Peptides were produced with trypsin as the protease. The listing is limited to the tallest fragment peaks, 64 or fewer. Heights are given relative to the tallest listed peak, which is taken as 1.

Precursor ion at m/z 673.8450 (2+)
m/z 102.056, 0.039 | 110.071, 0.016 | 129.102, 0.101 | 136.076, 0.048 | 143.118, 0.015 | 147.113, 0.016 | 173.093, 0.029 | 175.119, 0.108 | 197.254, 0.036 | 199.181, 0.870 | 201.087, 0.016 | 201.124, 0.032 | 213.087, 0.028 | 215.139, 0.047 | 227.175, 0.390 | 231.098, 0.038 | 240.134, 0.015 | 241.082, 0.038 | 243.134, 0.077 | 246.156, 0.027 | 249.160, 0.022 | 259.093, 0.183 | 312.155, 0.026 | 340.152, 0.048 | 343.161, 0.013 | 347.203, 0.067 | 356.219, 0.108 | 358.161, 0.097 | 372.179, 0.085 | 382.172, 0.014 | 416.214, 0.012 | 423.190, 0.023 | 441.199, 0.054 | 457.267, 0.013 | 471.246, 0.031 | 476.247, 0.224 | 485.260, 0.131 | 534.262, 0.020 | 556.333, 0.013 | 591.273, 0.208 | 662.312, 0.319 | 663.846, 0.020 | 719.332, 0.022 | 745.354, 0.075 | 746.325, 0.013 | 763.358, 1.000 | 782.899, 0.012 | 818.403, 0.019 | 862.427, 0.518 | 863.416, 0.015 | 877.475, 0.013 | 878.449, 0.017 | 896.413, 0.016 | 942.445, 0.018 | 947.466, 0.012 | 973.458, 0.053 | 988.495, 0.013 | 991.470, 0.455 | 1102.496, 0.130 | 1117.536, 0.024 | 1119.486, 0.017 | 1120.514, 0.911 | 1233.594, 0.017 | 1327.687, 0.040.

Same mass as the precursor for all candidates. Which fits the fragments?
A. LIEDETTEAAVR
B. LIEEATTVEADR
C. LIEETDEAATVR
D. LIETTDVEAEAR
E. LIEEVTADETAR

LIEEVTADETAR (E). Matching the b and y ions to the spectrum gives 7 for A, 8 for B, 8 for C, 8 for D and 14 for E.

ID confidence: almost certain
Annotation: {"y1 +R": 175.12, "y2 +A": 246.16, "y3 +T": 347.20, "y4 +E": 476.25, "y5 +D": 591.27, "y6 +A": 662.31, "y7 +T": 763.36, "y8 +V": 862.43, "y9 +E": 991.47, "y10 +E": 1120.51, "y11 +I": 1233.59, "b2 +LI": 227.18, "b3 +E": 356.22, "b4 +E": 485.26, "y7-H2O": 745.35, "y7-NH3": 746.33, "y9-H2O": 973.46, "y10-H2O": 1102.50, "a2": 199.18, "a4": 457.27, "internal-TA": 173.09, "internal-VT": 201.12, "internal-ET-H2O": 213.09, "internal-IE-CO": 215.14, "internal-ET": 231.10, "internal-EE-H2O": 241.08, "internal-IE": 243.13, "internal-EE": 259.09, "internal-EEV-H2O": 340.15, "internal-EEV": 358.16, "internal-IEE": 372.18, "internal-IEEV": 471.25, "imm E": 102.06}